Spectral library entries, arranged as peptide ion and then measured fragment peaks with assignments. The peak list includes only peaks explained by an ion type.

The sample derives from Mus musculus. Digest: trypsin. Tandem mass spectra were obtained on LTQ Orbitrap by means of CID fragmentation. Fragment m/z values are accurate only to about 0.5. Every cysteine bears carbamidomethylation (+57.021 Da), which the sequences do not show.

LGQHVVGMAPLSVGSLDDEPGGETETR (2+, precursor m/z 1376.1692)
506.3	140	y4
634.6	157	b6
692.5	84	y6
822.6	369	b8
846.6	433	y8
847.6	204	y8 isotope
875.7	82	b9-H2O
893.6	954	b9
894.5	426	b9 isotope
957.6	217	y9-H2O
975.6	572	y9
976.5	434	y9 isotope
1086.7	108	b11-NH3
1090.6	500	y10
1091.7	96	y10 isotope
1103.8	140	b11
1205.7	129	y11
1272.8	230	b13-NH3
1318.7	226	y12
1462.7	211	y14
1547.0	81	b16
1648.7	126	y16
1661.9	238	b17
1662.7	145	b17 isotope
1761.8	95	y17
1777.0	357	b18
1858.9	895	y18
1859.9	999	y18 isotope
1906.0	450	b19
1907.0	212	b19 isotope
1913.0	121	y19-NH3
1930.1	298	y19
1931.0	411	y19 isotope
Confidence in the match: 99%